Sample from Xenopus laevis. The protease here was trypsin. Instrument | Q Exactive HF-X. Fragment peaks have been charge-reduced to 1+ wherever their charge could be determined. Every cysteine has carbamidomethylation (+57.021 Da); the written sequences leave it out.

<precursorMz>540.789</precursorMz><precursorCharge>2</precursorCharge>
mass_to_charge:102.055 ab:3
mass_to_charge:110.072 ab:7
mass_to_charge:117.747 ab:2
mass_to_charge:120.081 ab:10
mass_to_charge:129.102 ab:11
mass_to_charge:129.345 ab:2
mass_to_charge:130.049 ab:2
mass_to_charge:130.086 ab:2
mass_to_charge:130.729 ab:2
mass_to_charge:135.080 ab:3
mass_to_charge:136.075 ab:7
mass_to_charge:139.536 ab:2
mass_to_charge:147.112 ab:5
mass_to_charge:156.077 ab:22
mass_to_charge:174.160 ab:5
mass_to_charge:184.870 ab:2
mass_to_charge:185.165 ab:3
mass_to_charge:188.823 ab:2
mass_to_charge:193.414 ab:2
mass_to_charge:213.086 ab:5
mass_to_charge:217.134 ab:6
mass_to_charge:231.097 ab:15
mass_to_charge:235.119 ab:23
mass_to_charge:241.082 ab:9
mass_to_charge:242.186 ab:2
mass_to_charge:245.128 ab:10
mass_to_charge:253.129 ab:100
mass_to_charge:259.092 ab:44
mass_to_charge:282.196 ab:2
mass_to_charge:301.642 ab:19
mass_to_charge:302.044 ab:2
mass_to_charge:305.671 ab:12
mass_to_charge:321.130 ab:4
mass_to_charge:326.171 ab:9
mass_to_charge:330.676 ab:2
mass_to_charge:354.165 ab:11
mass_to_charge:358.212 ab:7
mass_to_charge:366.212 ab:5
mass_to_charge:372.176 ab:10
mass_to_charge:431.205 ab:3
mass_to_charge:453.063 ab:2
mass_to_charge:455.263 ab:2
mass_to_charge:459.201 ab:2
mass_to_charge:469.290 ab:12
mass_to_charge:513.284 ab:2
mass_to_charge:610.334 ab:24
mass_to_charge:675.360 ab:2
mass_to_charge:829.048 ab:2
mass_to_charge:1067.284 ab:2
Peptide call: EEIVPFLPH
How sure: almost certain, 99%
Calculated mass: 1079.5651 Da
Explained intensity: 73%
Precursor neutral mass: 1079.563 Da
Termini: one end was not made by the enzyme
Stretches of unproven order: none
Matched peaks:
mass_to_charge:102.055 ab:3 label:a1
mass_to_charge:110.072 ab:7 label:immonium H
mass_to_charge:117.747 ab:2 label:unassigned
mass_to_charge:120.081 ab:10 label:immonium F
mass_to_charge:129.102 ab:11 label:unassigned
mass_to_charge:129.345 ab:2 label:unassigned
mass_to_charge:130.049 ab:2 label:unassigned
mass_to_charge:130.086 ab:2 label:unassigned
mass_to_charge:130.729 ab:2 label:unassigned
mass_to_charge:135.080 ab:3 label:unassigned
mass_to_charge:136.075 ab:7 label:unassigned
mass_to_charge:139.536 ab:2 label:unassigned
mass_to_charge:147.112 ab:5 label:unassigned
mass_to_charge:156.077 ab:22 label:y1
mass_to_charge:174.160 ab:5 label:unassigned
mass_to_charge:184.870 ab:2 label:unassigned
mass_to_charge:185.165 ab:3 label:unassigned
mass_to_charge:188.823 ab:2 label:unassigned
mass_to_charge:193.414 ab:2 label:unassigned
mass_to_charge:213.086 ab:5 label:unassigned
mass_to_charge:217.134 ab:6 label:int PF-CO
mass_to_charge:231.097 ab:15 label:a2
mass_to_charge:235.119 ab:23 label:y2-H2O
mass_to_charge:241.082 ab:9 label:b2-H2O
mass_to_charge:242.186 ab:2 label:unassigned
mass_to_charge:245.128 ab:10 label:int PF
mass_to_charge:253.129 ab:100 label:y2
mass_to_charge:259.092 ab:44 label:b2
mass_to_charge:282.196 ab:2 label:unassigned
mass_to_charge:301.642 ab:19 label:unassigned
mass_to_charge:302.044 ab:2 label:unassigned
mass_to_charge:305.671 ab:12 label:y5 2+
mass_to_charge:321.130 ab:4 label:unassigned
mass_to_charge:326.171 ab:9 label:unassigned
mass_to_charge:330.676 ab:2 label:unassigned
mass_to_charge:354.165 ab:11 label:b3-H2O
mass_to_charge:358.212 ab:7 label:int PFL
mass_to_charge:366.212 ab:5 label:y3
mass_to_charge:372.176 ab:10 label:b3
mass_to_charge:431.205 ab:3 label:unassigned
mass_to_charge:453.063 ab:2 label:unassigned
mass_to_charge:455.263 ab:2 label:int PFLP
mass_to_charge:459.201 ab:2 label:unassigned
mass_to_charge:469.290 ab:12 label:unassigned
mass_to_charge:513.284 ab:2 label:y4
mass_to_charge:610.334 ab:24 label:y5
mass_to_charge:675.360 ab:2 label:unassigned
mass_to_charge:829.048 ab:2 label:unassigned
mass_to_charge:1067.284 ab:2 label:unassigned